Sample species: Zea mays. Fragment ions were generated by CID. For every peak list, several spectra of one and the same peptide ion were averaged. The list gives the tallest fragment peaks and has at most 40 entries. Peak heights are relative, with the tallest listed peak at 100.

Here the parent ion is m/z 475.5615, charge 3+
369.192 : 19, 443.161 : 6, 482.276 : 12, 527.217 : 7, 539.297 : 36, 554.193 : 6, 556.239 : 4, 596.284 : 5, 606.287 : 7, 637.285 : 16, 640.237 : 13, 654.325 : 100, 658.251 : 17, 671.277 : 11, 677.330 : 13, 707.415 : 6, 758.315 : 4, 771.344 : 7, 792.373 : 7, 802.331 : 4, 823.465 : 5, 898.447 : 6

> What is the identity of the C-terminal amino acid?
R, arginine.

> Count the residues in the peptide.
It contains 13 residues.

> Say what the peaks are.
369.192 (y3 +HGR), 482.276 (y4 +L), 539.297 (y5 +G), 654.325 (y6 +N[Deamidated]), 898.447 (y8 +MI), 527.217 (b5), 658.251 (b6 +M), 771.344 (b7 +I), 637.285 (y6-17), 596.284 (y11-18(2+)), 640.237 (b6-18), 443.161 (internal HSSM)

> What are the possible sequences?
  SQHSSMIN[Deamidated]GLHGR, very strong

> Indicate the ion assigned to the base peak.
m/z 654.325 is due to y6, that is, the last 6 residues (NGLHGR), charge 1+.